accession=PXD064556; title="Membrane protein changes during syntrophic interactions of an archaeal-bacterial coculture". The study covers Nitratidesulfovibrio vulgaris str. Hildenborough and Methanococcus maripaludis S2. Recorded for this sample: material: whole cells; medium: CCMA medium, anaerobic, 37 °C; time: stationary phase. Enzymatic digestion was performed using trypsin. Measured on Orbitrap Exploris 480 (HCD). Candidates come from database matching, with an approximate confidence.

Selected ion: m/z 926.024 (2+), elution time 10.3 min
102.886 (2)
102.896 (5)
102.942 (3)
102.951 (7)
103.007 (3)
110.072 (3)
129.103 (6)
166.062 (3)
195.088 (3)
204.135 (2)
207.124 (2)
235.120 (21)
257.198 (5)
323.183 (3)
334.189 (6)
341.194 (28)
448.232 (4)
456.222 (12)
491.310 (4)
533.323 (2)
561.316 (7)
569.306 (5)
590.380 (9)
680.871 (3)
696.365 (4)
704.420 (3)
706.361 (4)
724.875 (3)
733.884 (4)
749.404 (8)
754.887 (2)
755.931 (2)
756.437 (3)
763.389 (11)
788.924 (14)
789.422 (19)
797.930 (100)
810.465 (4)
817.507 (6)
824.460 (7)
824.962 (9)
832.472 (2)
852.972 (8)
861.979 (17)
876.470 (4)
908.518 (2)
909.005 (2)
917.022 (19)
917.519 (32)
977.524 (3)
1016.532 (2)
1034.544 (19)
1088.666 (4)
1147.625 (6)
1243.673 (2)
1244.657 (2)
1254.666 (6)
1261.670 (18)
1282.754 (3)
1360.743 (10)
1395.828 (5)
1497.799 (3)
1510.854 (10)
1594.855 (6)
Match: KKPHVNIGTIGHIDHGK
Confidence: very strong, 99%
Runners-up: n/a
Molecular formula: C82H135N27O22 | Intensity explained: 90% | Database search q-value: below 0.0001 | Organism: Nitratidesulfovibrio vulgaris | Order taken from the database: none
Fragment assignments:
- 797.930: y15²⁺
- 917.519: precursor-NH3²⁺
- 341.194: y3
- 235.120: int(PH)
- 917.022: precursor-H2O²⁺
- 1034.544: y10
- 789.422: y15-NH3²⁺
- 1261.670: y12
- 861.979: y16²⁺
- 788.924: y15-H2O²⁺
- 456.222: y4
- 763.389: y7
- 1360.743: y13
- 1510.854: b14
- 590.380: b5
- 824.962: b15²⁺ isotope
- 749.404: y14²⁺
- 852.972: b16²⁺
- 824.460: b15²⁺
- 561.316: int(PHVNI)
- 817.507: b7
- 1594.855: y15
- 1147.625: y11
- 334.189: int(PHV)
- 129.103: y1-H2O
- 569.306: y5
- 1395.828: b13
- 257.198: b2
- 491.310: b4
- 448.232: int(PHVN)
- 1088.666: b10
- 706.361: y6
- 876.470: y8
- 110.072: imm. H
- 756.437: b14²⁺ isotope
- 977.524: y9
- 1497.799: y14
- 1282.754: b12
- 323.183: y3-H2O
- 680.871: y13²⁺
- 704.420: b6
- 195.088: int(GH)
- 204.135: y2
- 1016.532: y10-H2O
- 755.931: b14²⁺
- 1244.657: y12-NH3
- 1243.673: y12-H2O
- 207.124: int(PH-CO)